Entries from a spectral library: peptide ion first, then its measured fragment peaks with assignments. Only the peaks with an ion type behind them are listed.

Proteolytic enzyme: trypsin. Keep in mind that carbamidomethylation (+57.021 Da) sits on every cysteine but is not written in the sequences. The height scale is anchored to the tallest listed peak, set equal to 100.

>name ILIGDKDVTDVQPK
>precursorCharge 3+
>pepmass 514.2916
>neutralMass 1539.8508
> 101.071 9.2 immonium Q
> 129.102 52.0 y1-H2O
> 130.086 6.8 y1-NH3
> 143.117 8.4 internal IG-CO
> 147.112 12.1 y1
> 171.112 9.4 internal IG
> 199.180 100.0 a2
> 226.118 6.5 internal QP
> 226.154 10.4 y2-H2O
> 227.174 40.2 b2
> 228.133 7.4 internal VQ
> 244.128 7.9 internal DK
> 244.165 63.7 y2
> 301.149 5.0 internal GDK
> 354.212 8.6 y3-H2O
> 355.197 10.0 y3-NH3
> 471.291 25.8 y4
> 572.795 4.9 y10++
> 586.317 19.8 y5
> 601.302 20.8 y11++
> 657.846 26.4 y12++
> 687.363 20.7 y6
> 714.387 9.5 y13++
> 786.437 12.6 y7
> 901.459 28.2 y8
END
Match confidence: firm